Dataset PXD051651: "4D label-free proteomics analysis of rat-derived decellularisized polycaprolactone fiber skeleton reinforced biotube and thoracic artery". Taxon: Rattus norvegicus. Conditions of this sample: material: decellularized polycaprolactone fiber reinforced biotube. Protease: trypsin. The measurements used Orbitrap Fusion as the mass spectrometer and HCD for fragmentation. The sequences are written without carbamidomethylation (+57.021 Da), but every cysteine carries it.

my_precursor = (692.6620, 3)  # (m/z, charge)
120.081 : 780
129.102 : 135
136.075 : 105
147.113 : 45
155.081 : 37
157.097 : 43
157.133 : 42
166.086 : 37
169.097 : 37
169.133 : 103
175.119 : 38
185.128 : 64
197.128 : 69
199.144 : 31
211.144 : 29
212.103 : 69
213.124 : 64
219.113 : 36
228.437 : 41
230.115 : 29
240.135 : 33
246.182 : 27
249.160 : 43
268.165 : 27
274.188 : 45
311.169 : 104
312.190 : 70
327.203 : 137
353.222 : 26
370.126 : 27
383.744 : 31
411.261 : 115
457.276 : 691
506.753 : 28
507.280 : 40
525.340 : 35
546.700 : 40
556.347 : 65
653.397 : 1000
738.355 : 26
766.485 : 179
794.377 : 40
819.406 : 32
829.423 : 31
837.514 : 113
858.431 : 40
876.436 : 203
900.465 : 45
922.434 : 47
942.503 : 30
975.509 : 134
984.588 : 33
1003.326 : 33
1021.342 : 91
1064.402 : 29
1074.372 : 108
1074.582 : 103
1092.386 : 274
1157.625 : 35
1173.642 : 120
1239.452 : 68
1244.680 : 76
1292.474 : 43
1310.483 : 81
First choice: GVDSCEGDSGGAFALPVPNVK
Probability: 99%
Modifications: only the fixed ones; Monoisotopic mass: 2074.9630 Da; Error: +0.6 ppm; Bonds covered: 10 of 20; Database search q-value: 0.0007; Source protein: Complement C1s subcomponent (C1s, Q6P6T1); Measured neutral mass: 2074.964 Da
Assigned peaks:
| m/z | ion |
|---|---|
| 120.081 | imm F |
| 129.102 | a2 |
| 147.113 | y1 |
| 157.097 | b2 |
| 157.133 | AL-28 internal |
| 169.133 | PV-28 internal |
| 185.128 | AL internal |
| 197.128 | PV internal |
| 211.144 | LP internal |
| 212.103 | PN internal |
| 219.113 | AF internal |
| 246.182 | y2 |
| 311.169 | VPN internal |
| 327.203 | y6^2 |
| 383.744 | y7^2 |
| 457.276 | y4 |
| 556.347 | y5 |
| 653.397 | y6 |
| 766.485 | y7 |
| 837.514 | y8 |
| 984.588 | y9 |
| 1003.326 | b11-18 |
| 1021.342 | b11 |
| 1074.372 | b12-18 |
| 1092.386 | b12 |
| 1239.452 | b13 |
| 1292.474 | b14-18 |
| 1310.483 | b14 |